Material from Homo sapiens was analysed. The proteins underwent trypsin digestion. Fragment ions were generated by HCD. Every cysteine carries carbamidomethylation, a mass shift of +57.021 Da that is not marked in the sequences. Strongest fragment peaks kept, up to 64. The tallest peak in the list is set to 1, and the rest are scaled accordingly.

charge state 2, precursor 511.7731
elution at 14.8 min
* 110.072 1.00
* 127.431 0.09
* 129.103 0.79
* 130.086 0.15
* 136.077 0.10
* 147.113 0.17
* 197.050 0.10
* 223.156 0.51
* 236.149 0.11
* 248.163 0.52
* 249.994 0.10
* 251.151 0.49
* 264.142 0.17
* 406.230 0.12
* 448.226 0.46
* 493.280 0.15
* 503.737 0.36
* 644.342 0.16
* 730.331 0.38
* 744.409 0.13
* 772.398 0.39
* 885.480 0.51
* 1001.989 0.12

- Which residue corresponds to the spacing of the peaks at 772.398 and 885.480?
  The residue mass of leucine or isoleucine (L/I) is 113.084, which matches the gap of 113.082.

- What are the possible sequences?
  1. HLQTHTGTK (0.99)

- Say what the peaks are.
  Imm-H (110.07), y(1)-H2O (129.10), y(2) (248.16), a(2) (223.16), y(8) (885.48), b(2) (251.15), y(7) (772.40), y(1) (147.11), y(6) (644.34), y(1)-NH3 (130.09), y(4) (406.23)

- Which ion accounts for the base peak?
  That's Imm-H at m/z 110.072, in other words the immonium ion of histidine.

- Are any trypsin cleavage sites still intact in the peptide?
  It has none.

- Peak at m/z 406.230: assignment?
  m/z 406.230 is due to y(4), that is, the last 4 residues (TGTK), charge 1+.

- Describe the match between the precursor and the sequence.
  +1.1 ppm, based on a calculated m/z of 511.7725.